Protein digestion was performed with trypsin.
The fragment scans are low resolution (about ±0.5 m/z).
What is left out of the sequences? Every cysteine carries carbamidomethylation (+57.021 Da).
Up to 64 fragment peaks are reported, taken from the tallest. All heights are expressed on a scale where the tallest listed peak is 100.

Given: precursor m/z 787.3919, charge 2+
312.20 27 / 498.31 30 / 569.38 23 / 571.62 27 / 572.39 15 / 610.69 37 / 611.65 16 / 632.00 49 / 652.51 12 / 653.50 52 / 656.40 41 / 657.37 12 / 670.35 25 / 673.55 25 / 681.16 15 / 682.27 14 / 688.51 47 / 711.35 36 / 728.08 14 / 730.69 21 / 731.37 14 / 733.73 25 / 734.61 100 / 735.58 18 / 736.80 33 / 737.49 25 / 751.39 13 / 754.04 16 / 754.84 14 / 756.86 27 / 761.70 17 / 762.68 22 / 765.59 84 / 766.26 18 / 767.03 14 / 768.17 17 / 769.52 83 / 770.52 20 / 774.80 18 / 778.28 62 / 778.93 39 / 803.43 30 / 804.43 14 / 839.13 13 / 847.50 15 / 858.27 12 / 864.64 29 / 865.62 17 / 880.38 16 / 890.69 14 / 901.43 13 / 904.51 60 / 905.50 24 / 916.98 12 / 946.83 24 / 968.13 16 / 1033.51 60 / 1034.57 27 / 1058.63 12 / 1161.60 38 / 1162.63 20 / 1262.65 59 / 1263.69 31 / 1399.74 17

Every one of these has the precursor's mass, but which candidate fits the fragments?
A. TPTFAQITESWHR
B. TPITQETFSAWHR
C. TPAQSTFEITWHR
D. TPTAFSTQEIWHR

B
Matched ions (b and y): 6 for A, 14 for B, 8 for C and 7 for D.

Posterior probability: 0.99
Peak annotations: 498.31 -> y3, 569.38 -> y4, 656.40 -> y5, 803.43 -> y6, 904.51 -> y7, 1033.51 -> y8, 1161.60 -> y9, 1262.65 -> y10, 632.00 -> y10(2+), 688.51 -> y11(2+), 736.80 -> y12(2+), 670.35 -> b6, 1399.74 -> b12, 901.43 -> b8-17, 1058.63 -> b10-18, 312.20 -> y2 or b3, 778.28 -> p-18(2+), 657.37 -> y5 M+1, 804.43 -> y6 M+1, 905.50 -> y7 M+1, 1034.57 -> y8 M+1, 1162.63 -> y9 M+1, 1263.69 -> y10 M+1